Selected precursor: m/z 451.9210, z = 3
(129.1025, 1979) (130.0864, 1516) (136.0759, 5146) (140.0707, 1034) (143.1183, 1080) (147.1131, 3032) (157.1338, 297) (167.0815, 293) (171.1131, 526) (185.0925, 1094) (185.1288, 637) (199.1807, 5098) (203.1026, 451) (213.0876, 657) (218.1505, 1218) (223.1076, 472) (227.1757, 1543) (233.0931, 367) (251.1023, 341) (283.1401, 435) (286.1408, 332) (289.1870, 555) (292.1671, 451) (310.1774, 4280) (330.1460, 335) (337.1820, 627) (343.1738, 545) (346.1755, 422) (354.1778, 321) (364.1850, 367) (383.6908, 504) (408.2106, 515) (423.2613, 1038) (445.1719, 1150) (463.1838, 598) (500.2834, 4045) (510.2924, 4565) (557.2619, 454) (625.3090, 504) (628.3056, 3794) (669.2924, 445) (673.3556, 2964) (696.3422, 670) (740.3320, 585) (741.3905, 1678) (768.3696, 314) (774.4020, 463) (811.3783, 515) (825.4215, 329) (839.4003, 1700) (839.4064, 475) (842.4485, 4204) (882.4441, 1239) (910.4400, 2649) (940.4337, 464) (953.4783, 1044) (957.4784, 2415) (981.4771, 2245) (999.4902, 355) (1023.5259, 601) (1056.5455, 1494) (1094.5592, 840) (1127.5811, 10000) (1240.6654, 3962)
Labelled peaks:
y1 +K	147.1131
y2 +A	218.1505
y3 +A	289.1870
y5 +PN	500.2834
y8 +ARD	842.4485
y9 +D	957.4784
y10 +V	1056.5455
y11 +A	1127.5811
y12 +L	1240.6654
b2 +LL	227.1757
y1-H2O	129.1025
y1-NH3	130.0864
y8-NH3	825.4215
a2	199.1807
internal AV-CO	143.1183
internal LA-CO	157.1338
internal AV	171.1131
internal DP-CO	185.0925
internal LA	185.1288
internal DP	213.0876
internal PNA	283.1401
internal AVD	286.1408
internal DAR	343.1738
internal PNAA	354.1778
Peptide candidates:
  LLAVDARDPNAAK [secure, 99%]
Modifications: none; Intensity explained: 50%; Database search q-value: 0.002; Organism: Trichoplusia ni

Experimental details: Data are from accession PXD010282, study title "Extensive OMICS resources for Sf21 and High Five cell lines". Species in the dataset: Spodoptera frugiperda and Trichoplusia ni. Sample details: strain: High Five; material: cells; extract: tryptic peptides, high pH reversed-phase prefractionated; method: MaxQuant Andromeda peak list, HCD FTMS. Protein cleavage by trypsin. These are deconvoluted peaks, so an ion of higher charge, the precursor included, can appear at its 1+ m/z.